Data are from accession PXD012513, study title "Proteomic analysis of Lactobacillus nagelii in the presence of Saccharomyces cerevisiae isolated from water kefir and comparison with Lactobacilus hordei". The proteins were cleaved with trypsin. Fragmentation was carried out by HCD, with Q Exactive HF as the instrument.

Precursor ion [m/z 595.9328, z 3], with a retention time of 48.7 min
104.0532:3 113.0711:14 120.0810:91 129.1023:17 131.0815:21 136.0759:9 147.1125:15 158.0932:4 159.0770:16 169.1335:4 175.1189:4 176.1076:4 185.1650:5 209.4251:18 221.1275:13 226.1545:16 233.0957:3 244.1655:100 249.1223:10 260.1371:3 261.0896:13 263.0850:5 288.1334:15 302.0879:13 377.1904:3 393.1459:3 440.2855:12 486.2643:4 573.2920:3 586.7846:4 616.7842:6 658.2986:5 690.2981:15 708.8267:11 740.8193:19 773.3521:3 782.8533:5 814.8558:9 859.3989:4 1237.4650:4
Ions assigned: 147.1125 y1, 244.1655 y2, 440.2855 y4, 616.7842 y10++, 690.2981 y11++, 740.8193 y12++, 159.0770 b2, 129.1023 y1-H2O, 226.1545 y2-H2O, 658.2986 y11-CH4SO++, 708.8267 y12-CH4SO++, 288.1334 b3-H2O, 131.0815 a2, 221.1275 TF-CO internal, 249.1223 TF internal, 104.0532 imm(M), 120.0810 imm(F), 136.0759 imm(Y)
Best hit: GTFTM[+15.9949]TM[+15.9949]DHYEPVPK, 0.99
Elemental formula: C78H116N18O26S2; Theoretical neutral mass: 1784.7750 Da; Precursor mass error: +0.9 ppm; Observed mass: 1784.777 Da